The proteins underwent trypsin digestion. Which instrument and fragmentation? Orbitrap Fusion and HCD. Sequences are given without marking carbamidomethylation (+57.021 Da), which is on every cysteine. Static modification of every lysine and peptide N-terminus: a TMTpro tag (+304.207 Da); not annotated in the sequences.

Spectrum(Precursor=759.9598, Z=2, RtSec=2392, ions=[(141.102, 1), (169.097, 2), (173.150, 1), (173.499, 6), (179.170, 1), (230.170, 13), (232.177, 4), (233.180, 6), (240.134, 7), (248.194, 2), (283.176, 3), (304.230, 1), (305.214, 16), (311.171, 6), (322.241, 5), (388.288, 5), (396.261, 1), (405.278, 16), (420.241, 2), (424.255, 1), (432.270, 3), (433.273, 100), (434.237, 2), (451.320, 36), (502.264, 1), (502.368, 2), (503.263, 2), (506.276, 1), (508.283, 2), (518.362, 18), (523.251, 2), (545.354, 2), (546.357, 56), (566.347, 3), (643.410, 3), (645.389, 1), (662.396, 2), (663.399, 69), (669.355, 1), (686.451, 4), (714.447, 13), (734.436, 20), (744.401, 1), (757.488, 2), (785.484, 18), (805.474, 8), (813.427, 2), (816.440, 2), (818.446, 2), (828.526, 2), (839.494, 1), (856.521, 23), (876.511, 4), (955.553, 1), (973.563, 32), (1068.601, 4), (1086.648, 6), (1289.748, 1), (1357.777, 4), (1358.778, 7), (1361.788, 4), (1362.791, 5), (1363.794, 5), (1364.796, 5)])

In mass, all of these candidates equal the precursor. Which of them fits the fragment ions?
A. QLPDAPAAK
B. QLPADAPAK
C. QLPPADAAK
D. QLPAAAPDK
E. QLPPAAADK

Final answer: D, QLPAAAPDK. Matching the b and y ions to the spectrum gives 8 for A, 10 for B, 8 for C, 15 for D and 9 for E.

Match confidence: confident, 99%
Fragment ions: 141.10 = int PA-CO, 169.10 = int PA, 240.13 = int PAA, 305.21 = intact tag, 311.17 = int PAAA, 405.28 = a1, 433.27 = b1, 451.32 = y1, 518.36 = a2, 523.25 = int PAAAPD, 546.36 = b2, 566.35 = y2, 643.41 = b3, 645.39 = y3-H2O, 663.40 = y3, 686.45 = a4, 714.45 = b4, 734.44 = y4, 757.49 = a5, 785.48 = b5, 805.47 = y5, 828.53 = a6, 839.49 = b6-NH3, 856.52 = b6, 876.51 = y6, 955.55 = y7-H2O, 973.56 = y7, 1068.60 = b8, 1086.65 = y8